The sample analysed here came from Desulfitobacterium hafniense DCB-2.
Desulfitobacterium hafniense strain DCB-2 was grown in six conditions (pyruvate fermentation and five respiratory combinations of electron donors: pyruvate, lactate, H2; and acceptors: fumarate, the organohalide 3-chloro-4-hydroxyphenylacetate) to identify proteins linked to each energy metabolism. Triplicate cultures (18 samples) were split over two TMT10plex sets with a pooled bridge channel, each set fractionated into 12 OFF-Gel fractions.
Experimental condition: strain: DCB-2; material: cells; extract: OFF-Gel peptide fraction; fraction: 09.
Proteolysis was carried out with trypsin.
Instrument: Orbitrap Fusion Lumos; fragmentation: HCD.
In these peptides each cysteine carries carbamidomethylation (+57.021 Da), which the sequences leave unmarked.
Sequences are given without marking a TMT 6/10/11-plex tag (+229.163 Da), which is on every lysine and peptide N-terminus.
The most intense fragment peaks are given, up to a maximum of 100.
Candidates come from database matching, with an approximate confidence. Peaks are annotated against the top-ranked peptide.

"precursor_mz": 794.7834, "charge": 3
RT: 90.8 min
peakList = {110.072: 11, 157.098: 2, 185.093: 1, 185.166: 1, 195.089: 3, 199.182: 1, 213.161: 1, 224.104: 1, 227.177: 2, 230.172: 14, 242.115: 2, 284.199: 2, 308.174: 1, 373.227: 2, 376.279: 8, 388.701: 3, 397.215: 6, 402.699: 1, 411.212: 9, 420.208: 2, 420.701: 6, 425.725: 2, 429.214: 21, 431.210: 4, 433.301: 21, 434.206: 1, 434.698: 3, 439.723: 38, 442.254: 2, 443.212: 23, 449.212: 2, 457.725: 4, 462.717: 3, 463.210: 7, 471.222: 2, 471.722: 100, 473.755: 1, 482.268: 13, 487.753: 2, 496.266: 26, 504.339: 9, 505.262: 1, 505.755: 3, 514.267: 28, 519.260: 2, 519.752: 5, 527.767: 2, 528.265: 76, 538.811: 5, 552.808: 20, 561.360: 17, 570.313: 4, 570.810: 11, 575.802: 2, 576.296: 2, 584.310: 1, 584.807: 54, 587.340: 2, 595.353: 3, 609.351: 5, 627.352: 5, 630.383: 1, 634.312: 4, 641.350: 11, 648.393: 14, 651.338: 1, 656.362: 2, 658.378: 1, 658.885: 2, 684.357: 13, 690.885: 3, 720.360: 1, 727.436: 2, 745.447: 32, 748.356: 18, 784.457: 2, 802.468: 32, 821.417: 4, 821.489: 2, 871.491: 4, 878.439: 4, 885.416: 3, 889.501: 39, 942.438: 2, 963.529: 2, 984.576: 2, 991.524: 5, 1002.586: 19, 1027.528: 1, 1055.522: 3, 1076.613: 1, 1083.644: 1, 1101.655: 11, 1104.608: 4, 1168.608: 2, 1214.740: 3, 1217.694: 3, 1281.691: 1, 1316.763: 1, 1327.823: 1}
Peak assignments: 110.072 (immonium H) | 157.098 (int. PS-CO) | 185.093 (int. PS) | 185.166 (int. IV-CO) | 195.089 (int. HG) | 199.182 (int. LL-CO) | 213.161 (int. IV) | 224.104 (int. SGP-H2O) | 227.177 (int. LL) | 230.172 (whole tag) | 242.115 (int. SGP) | 284.199 (int. GLL) | 308.174 (int. HGL) | 373.227 (y6^2) | 376.279 (y1) | 433.301 (y2) | 434.206 (b5-H2O^2) | 434.698 (b5-NH3^2) | 442.254 (b2-CH4SO) | 443.212 (b5^2) | 462.717 (b6-H2O^2) | 463.210 (b6-NH3^2) | 471.722 (b6^2) | 504.339 (y3) | 519.260 (b7-H2O^2) | 519.752 (b7-NH3^2) | 528.265 (b7^2) | 561.360 (y4) | 570.313 (b3-CH4SO) | 575.802 (b8-H2O^2) | 576.296 (b8-NH3^2) | 584.807 (b8^2) | 630.383 (y5-H2O) | 634.312 (b3) | 641.350 (b9^2) | 648.393 (y5) | 684.357 (b4-CH4SO) | 690.885 (b10^2) | 720.360 (a4) | 727.436 (y6-H2O) | 745.447 (y6) | 748.356 (b4) | 784.457 (y7-H2O) | 802.468 (y7) | 821.417 (b5-CH4SO) | 871.491 (y8-H2O) | 878.439 (b6-CH4SO) | 885.416 (b5) | 889.501 (y8) | 942.438 (b6) | 984.576 (y9-H2O) | 991.524 (b7-CH4SO) | 1002.586 (y9) | 1027.528 (a7) | 1055.522 (b7) | 1083.644 (y10-H2O) | 1101.655 (y10) | 1104.608 (b8-CH4SO) | 1168.608 (b8) | 1214.740 (y11) | 1217.694 (b9-CH4SO) | 1281.691 (b9) | 1316.763 (b10-CH4SO) | 1327.823 (y12)
First choice: M(ox)EQNHGLLIVLSGPSGAGK, probability 99%
Error: +5.9 ppm
Protein: Guanylate kinase (gmk, Q24TX4)
Order taken from the database: M1-Q3